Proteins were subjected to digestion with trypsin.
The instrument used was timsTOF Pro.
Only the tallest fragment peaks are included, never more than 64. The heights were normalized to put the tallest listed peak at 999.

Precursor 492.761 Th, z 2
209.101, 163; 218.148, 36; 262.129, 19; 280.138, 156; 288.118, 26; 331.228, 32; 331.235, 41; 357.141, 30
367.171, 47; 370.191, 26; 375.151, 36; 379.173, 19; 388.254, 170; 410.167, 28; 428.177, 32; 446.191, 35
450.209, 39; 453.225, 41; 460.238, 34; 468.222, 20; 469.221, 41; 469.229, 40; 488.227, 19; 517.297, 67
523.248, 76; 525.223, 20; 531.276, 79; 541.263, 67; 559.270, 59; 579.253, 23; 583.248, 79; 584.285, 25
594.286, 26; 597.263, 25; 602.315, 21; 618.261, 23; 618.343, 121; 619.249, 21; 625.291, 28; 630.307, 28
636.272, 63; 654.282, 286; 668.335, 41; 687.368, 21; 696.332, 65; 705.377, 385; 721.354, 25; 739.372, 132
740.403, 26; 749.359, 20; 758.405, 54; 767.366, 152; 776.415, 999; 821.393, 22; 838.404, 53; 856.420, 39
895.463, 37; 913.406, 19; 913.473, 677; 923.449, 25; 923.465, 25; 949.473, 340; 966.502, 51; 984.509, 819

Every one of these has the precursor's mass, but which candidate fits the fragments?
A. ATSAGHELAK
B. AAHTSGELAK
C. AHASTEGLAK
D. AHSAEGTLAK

C = AHASTEGLAK.

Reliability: 99%
Peak annotations:
776.415: y8+
984.509: precursor+
913.473: y9+
705.377: y7+
654.282: b7+
388.254: y4+
209.101: b2+
280.138: b3+
767.366: b8+
739.372: a8+
618.343: y6+
517.297: y5+
636.272: b7-H2O+
758.405: y8-H2O+
838.404: b9+
367.171: b4+
331.235: y3+
450.209: b5-H2O+
895.463: y9-H2O+
375.151: int(STEG)
218.148: y2+
288.118: int(TEG)
597.263: b6+
579.253: b6-H2O+
687.368: y7-H2O+
468.222: b5+
749.359: b8-H2O+
262.129: b3-H2O+